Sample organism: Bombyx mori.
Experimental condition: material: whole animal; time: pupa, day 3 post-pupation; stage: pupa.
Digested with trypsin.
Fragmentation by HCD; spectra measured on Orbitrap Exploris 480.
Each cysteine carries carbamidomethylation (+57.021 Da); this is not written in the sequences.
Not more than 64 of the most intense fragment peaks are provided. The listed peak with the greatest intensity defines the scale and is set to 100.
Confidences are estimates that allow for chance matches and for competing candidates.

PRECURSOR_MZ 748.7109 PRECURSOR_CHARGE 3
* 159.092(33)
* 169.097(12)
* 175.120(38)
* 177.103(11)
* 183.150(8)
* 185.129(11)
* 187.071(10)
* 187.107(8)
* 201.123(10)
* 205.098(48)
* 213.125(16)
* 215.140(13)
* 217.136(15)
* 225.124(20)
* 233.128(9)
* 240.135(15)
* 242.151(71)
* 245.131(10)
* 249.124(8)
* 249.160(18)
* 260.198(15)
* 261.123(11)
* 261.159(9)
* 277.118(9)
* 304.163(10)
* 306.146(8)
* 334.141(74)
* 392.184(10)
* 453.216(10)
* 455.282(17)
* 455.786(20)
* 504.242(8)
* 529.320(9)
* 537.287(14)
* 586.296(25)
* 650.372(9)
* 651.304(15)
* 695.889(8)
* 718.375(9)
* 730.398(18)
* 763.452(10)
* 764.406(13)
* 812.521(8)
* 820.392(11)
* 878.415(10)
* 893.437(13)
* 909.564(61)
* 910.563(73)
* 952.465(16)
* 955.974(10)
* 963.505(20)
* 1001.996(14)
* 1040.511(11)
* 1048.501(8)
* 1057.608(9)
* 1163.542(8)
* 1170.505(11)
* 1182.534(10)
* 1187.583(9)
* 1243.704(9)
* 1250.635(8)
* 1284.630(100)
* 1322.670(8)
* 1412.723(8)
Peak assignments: 175.120 is y1 | 304.163 is y2 | 504.242 is y4 | 651.304 is y5 | 764.406 is y6 | 893.437 is y7 | 1040.511 is y8 | 1187.583 is y9 | 1284.630 is y10 | 1412.723 is y11 | 952.465 is y16²⁺ | 1001.996 is y17²⁺ | 242.151 is b2 | 225.124 is b2-NH3
Sequence: LQVSSSTEKPFFEIFAEER
Match confidence: 99%
Formula: C102H154N24O33 | Calculated monoisotopic mass: 2243.1110 Da | Matched intensity: 30% | Protein match: N-acetyltransferase domain-containing protein (A0A8R2C9P4) | Organism: Bombyx mori